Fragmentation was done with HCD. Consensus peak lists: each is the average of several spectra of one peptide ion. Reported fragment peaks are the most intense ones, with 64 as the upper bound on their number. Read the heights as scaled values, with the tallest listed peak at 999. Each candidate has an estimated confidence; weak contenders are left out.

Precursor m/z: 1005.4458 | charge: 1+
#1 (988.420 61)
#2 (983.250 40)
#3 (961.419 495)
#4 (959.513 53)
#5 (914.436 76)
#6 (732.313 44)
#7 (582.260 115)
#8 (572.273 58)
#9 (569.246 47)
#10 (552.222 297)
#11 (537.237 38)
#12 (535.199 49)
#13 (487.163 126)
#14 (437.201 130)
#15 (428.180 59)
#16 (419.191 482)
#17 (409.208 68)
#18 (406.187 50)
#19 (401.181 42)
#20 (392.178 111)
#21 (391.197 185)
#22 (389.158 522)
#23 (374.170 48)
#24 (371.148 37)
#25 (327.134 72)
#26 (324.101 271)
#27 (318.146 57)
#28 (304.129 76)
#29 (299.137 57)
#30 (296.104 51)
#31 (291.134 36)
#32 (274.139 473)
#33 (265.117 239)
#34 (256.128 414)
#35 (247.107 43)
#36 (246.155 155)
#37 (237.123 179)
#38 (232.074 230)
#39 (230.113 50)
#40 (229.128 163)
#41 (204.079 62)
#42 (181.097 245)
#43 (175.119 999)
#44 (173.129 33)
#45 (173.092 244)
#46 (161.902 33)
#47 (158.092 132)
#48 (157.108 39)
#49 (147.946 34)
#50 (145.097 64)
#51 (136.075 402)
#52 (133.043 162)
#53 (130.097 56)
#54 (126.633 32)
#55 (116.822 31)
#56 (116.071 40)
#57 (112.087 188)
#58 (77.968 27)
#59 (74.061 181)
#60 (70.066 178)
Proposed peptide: TATYYC[Carbamidomethyl]AR
Confidence: very high, 99%
Mods: carbamidomethylation on C6 | Formula: C43H64N12O14S | Calculated monoisotopic mass: 1004.4386 Da | Share of listed intensity explained: 62% | Bond coverage: 6 of 7 | Order not shown by the fragments: T1-A2
Annotated peaks: 74.061 -> a1 | 112.087 -> imm R-NH3 | 133.043 -> imm C(cam) | 136.075 -> imm Y | 145.097 -> a2 | 157.108 -> y1-H2O | 173.092 -> b2 | 175.119 -> y1 | 204.079 -> C[Carbamidomethyl]A-CO internal | 232.074 -> C[Carbamidomethyl]A internal | 237.123 -> TY-CO internal | 246.155 -> y2 | 247.107 -> TY-H2O internal | 265.117 -> TY internal | 274.139 -> b3 | 296.104 -> YC[Carbamidomethyl]-CO internal | 299.137 -> YY-CO internal | 324.101 -> YC[Carbamidomethyl] internal | 327.134 -> YY internal | 406.187 -> y3 | 409.208 -> a4 | 419.191 -> b4-H2O | 428.180 -> TYY internal | 437.201 -> b4 | 487.163 -> YYC[Carbamidomethyl] internal | 552.222 -> y4-NH3 | 569.246 -> y4 | 582.260 -> b5-H2O | 732.313 -> y5 | 988.420 -> prec-NH3